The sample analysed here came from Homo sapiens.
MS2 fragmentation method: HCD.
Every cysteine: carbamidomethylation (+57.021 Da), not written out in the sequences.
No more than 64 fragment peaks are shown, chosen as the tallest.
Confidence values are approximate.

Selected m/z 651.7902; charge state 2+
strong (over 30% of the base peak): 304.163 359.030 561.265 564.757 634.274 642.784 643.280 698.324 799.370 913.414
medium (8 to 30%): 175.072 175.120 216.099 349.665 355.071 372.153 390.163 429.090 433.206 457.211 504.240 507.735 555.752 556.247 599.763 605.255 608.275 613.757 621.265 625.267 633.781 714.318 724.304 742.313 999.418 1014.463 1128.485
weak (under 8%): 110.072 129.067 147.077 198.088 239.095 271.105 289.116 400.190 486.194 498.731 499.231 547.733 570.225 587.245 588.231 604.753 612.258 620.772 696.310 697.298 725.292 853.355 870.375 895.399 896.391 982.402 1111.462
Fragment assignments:
  175.120 y1 +R
  304.163 y2 +E
  433.206 y3 +E
  504.240 y4 +A
  561.265 y5 +G
  698.324 y6 +H
  349.665 y6++
  799.370 y7 +T
  400.190 y7++
  913.414 y8 +N
  457.211 y8++
  1014.463 y9 +T
  507.735 y9++
  564.757 y10++ +N
  608.275 y11++ +S
  175.072 b2 +SS
  289.116 b3 +N
  390.163 b4 +T
  605.255 b6 +NT
  742.313 b7 +H
  870.375 b9 +GA
  999.418 b10 +E
  895.399 y8-H2O
  896.391 y8-NH3
  498.731 y9-H2O++
  555.752 y10-H2O++
  556.247 y10-NH3++
  599.763 y11-NH3++
  271.105 b3-H2O
  372.153 b4-H2O
  486.194 b5-H2O
  587.245 b6-H2O
  588.231 b6-NH3
  724.304 b7-H2O
  725.292 b7-NH3
  147.077 a2
  714.318 a7
  642.784 p-H2O++
  643.280 p-NH3++
  129.067 int GA
  198.088 int NT-H2O
  216.099 int NT
  110.072 H immonium
  499.231 y9-H2O++ 13C
Putative peptide: SSNTNTHGAEER
ID confidence: 0.99
Modifications: none
Elemental formula: C49H79N19O23
Explained intensity: 81%
Source protein: Probable methyltransferase-like protein 25 (METTL25, Q8N6Q8)
Protein positions: 205-216
Species: Homo sapiens
Precursor neutral mass: 1301.566 Da